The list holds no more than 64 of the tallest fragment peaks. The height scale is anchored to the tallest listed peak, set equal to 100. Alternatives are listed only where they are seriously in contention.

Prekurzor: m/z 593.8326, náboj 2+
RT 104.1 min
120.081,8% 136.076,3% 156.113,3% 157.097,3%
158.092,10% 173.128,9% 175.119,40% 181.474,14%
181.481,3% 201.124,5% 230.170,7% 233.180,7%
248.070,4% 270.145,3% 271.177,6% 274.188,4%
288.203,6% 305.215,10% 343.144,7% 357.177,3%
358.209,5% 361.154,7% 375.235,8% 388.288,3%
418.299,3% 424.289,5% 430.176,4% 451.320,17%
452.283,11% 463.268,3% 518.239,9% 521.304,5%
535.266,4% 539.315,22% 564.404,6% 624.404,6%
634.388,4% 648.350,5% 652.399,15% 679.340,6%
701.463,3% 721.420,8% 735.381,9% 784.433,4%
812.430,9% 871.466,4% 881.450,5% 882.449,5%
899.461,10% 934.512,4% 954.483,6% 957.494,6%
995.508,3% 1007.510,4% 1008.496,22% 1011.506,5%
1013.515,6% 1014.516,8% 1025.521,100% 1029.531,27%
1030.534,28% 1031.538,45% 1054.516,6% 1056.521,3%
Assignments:
175.12	y1 +R
288.20	y2 +I
375.24	y3 +S
535.27	y4 +C(+57.02)
648.35	y5 +L
735.38	y6 +S
452.28	b1 +(+304.21)-F
539.32	b2 +S
652.40	b3 +L
812.43	b4 +C(+57.02)
899.46	b5 +S
158.09	y1-17
271.18	y2-17
358.21	y3-17
518.24	y4-17
521.30	b2-18
634.39	b3-18
881.45	b5-18
424.29	a1
624.40	a3
784.43	a4
871.47	a5
343.14	int SLC(+57.02)-18
361.15	int SLC(+57.02)
120.08	imm F
305.22	tag ion
882.45	b5-18 M+1
Match: (+304.21)-FSLC(+57.02)SIR (0.99)
Mods: a TMTpro tag on the N-terminus and carbamidomethylation on C4
Elemental formula: C46[13C]7H88N12[15N]2O14S
Theoretical neutral mass: 1185.6501 Da
Precursor mass error: +0.5 ppm
Matched intensity: 38%
Residues whose order the peaks leave open: none

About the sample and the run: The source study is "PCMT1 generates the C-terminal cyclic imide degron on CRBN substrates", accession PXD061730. The study's record names Homo sapiens and Mus musculus. The sample: run type: fraction series; material: hippocampus; tmt channels: wild type and Crbn knockout mice (4 each); fraction: 7. Proteins were proteolysed with trypsin. Fragment spectra were generated by HCD and measured on Orbitrap Eclipse.